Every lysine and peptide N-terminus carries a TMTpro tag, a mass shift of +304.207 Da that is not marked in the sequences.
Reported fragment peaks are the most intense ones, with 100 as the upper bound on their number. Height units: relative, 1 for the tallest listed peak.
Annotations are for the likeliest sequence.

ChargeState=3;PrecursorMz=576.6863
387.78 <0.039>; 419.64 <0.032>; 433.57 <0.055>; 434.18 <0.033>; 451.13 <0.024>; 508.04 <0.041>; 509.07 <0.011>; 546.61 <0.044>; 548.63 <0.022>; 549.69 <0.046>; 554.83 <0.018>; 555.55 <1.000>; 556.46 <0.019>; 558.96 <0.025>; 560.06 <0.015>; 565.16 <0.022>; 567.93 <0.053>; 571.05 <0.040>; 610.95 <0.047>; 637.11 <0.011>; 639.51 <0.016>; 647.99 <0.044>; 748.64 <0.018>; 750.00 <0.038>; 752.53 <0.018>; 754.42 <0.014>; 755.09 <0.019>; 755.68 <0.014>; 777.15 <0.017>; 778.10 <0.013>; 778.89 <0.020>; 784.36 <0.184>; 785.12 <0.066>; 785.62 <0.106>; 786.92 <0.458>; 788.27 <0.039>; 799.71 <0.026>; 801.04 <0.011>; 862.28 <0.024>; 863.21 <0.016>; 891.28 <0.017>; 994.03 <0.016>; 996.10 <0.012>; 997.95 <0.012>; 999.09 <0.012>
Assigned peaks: 433.57 is b2^2 | 451.13 is y1 | 508.04 is y2 | 509.07 is y2 isotope | 610.95 is b5^2 | 647.99 is y6^2 | 862.28 is y5 | 863.21 is y5 isotope
Possible identities: {"EKPQEGK": "90%"}
Modifications: only the fixed ones
Elemental formula: C58[13C]21H133N13[15N]6O22
Calculated mass: 1727.0399 Da
Precursor mass error: -1.6 ppm
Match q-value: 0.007
Precursor neutral mass: 1727.037 Da

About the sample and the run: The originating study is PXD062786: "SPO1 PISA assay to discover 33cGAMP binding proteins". Source species: Bacillus phage SPO1. Recorded for this sample: material: phage-infected cell lysate; extract: soluble protein after heat treatment (PISA); multiplexed conditions: buffer control, 3′3′-cGAMP 200 µM, 3′3′-cGG 200 µM; heat gradient 48–58 °C. Protease: trypsin. How were the spectra acquired? On Orbitrap Eclipse, using CID. Low-resolution MS/MS; allow 0.5 m/z on fragment masses.